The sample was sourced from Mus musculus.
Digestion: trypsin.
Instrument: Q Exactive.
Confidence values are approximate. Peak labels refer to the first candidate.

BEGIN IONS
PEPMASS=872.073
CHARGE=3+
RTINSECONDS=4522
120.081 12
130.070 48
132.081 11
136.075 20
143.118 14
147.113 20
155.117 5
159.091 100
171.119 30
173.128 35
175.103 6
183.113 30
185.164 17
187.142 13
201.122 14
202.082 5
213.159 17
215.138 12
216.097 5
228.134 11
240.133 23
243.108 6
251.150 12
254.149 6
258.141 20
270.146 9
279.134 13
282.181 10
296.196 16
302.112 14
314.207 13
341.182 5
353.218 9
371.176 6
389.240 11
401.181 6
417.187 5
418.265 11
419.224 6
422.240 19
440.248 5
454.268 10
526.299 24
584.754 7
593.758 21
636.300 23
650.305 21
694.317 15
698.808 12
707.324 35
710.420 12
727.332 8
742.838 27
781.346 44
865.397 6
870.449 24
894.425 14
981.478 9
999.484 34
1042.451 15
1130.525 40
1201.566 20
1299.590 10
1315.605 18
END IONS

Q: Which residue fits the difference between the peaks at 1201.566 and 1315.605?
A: The match is asparagine (N): gap 114.039, residue mass 114.043.

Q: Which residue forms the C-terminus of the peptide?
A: Lysine (K)

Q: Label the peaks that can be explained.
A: 159.091 [Imm-W], 130.070 [y2-NH3++], 1130.525 [y9], 707.324 [b12++], 999.484 [y8], 742.838 [b13++], 526.299 [y4], 870.449 [y7], 650.305 [b11++], 593.758 [b10++], 147.113 [y1], 1201.566 [y10], 258.141 [y2-H2O], 1315.605 [y11], 1042.451 [b8], 302.112 [int DW], 698.808 [b12-NH3++], 710.420 [y6], 251.150 [int LH], 389.240 [y3], 228.134 [int LN], 1299.590 [b11], 981.478 [y8-H2O], 727.332 [b6], 584.754 [b10-H2O++], 341.182 [b3]

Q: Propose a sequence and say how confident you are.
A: KPDRDDWESGLNAMEC[Carbamidomethyl]ALHLEK - 99%

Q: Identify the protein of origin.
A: Ferritin heavy chain (Fth1, P09528), residues 88 to 109.